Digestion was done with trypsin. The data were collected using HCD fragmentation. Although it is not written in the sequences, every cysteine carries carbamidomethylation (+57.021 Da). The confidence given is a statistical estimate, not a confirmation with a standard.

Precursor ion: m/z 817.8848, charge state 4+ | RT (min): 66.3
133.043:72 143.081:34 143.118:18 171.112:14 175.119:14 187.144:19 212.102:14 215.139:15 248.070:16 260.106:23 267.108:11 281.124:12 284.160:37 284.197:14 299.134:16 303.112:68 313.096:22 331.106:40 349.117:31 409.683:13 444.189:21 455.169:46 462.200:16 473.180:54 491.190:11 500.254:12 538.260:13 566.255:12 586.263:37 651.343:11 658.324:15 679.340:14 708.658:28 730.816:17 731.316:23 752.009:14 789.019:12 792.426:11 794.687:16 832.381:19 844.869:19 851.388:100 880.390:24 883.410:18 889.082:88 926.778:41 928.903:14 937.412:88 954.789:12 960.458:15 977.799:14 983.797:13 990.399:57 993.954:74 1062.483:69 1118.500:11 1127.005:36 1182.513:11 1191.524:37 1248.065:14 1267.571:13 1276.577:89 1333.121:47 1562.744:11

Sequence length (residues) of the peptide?
A total of 30 residues.

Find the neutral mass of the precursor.
3267.510 Da, where the mass equals 4 times (m/z − 1.00728).

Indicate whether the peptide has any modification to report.
Yes, carbamylation on the N-terminus.

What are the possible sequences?
(carb)-VCSTLLGLEEHLNALDRAAGDGDCGTTHSR
Posterior probability: 99%

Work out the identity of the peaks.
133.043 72 imm. C(cam)
143.081 34 b1
143.118 18 int LG-CO
171.112 14 int LG
175.119 14 y1
187.144 19 int TL-CO
212.102 14 ?
215.139 15 int TL
248.070 16 int CS
260.106 23 ?
267.108 11 int EH
281.124 12 ?
284.160 37 ?
284.197 14 int LLG
299.134 16 ?
303.112 68 b2
313.096 22 ?
331.106 40 int CST-H2O
349.117 31 int CST
409.683 13 y7²⁺
444.189 21 ?
455.169 46 ?
462.200 16 int CSTL
473.180 54 b4-H2O
491.190 11 b4
500.254 12 y4
538.260 13 ?
566.255 12 ?
586.263 37 b5-H2O
651.343 11 ?
658.324 15 y6
679.340 14 b18³⁺
708.658 28 y20³⁺
730.816 17 y14²⁺
731.316 23 y14²⁺+i
752.009 14 ?
789.019 12 ?
792.426 11 ?
794.687 16 y22³⁺
832.381 19 y23³⁺
844.869 19 y16²⁺
851.388 100 y24³⁺
880.390 24 y17²⁺
883.410 18 ?
889.082 88 y25³⁺
926.778 41 y26³⁺
928.903 14 y18-NH3²⁺
937.412 88 y18²⁺
954.789 12 ?
960.458 15 y27³⁺
977.799 14 ?
983.797 13 ?
990.399 57 y9
993.954 74 y19²⁺
1062.483 69 y20²⁺
1118.500 11 y21-NH3²⁺
1127.005 36 y21²⁺
1182.513 11 y22-H2O²⁺
1191.524 37 y22²⁺
1248.065 14 y23²⁺
1267.571 13 y24-H2O²⁺
1276.577 89 y24²⁺
1333.121 47 y25²⁺
1562.744 11 ?